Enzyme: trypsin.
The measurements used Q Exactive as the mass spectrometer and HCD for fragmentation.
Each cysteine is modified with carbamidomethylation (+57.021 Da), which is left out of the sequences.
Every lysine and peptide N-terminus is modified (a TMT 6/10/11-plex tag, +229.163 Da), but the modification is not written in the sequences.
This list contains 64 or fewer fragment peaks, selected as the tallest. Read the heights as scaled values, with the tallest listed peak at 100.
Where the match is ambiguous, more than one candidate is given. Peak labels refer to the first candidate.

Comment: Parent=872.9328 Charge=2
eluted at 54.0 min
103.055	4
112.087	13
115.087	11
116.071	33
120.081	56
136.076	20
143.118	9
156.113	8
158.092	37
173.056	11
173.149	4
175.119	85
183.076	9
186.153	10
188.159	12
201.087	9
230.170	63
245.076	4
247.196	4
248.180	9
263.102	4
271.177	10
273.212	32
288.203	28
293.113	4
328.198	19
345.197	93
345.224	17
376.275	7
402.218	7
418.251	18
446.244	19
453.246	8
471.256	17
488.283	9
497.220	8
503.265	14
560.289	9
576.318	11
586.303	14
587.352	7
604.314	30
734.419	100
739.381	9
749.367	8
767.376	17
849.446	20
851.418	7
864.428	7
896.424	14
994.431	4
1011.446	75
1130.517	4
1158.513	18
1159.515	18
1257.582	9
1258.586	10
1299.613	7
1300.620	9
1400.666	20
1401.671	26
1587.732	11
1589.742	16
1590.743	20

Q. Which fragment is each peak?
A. y_1 +R 175.119, y_2 +L 288.203, y_3 +G 345.224, y_4 +E(+14.02) 488.283, y_5 +V 587.352, y_6 +F 734.419, y_7 +D 849.446, y_11 1299.613, b_1 +D 345.197, b_2 +T 446.244, b_3 +G 503.265, b_4 +T 604.314, b_5 +Y 767.376, b_6 +E 896.424, b_7 +D 1011.446, b_8 +F 1158.513, b_9 +V 1257.582, y_1-NH3 158.092, y_2-NH3 271.177, y_3-NH3 328.198, y_4-NH3 471.256, b_4-H2O 586.303, b_5-H2O 749.367, a_2 418.251, a_4 576.318, a_5 739.381, a_8 1130.517, int(E(+14.02)G-H2O) 183.076, int(E(+14.02)G) 201.087, int(ED) 245.076, int(DF) 263.102, int(YE) 293.113, immonium R-NH3 112.087, immonium F 120.081, immonium Y 136.076, cleaved tag 230.170, b_8 iso1 1159.515, b_9 iso1 1258.586, y_11 iso1 1300.620

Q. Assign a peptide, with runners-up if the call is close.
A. {"DTGTYEDFVE(+14.02)GLR": 0.90}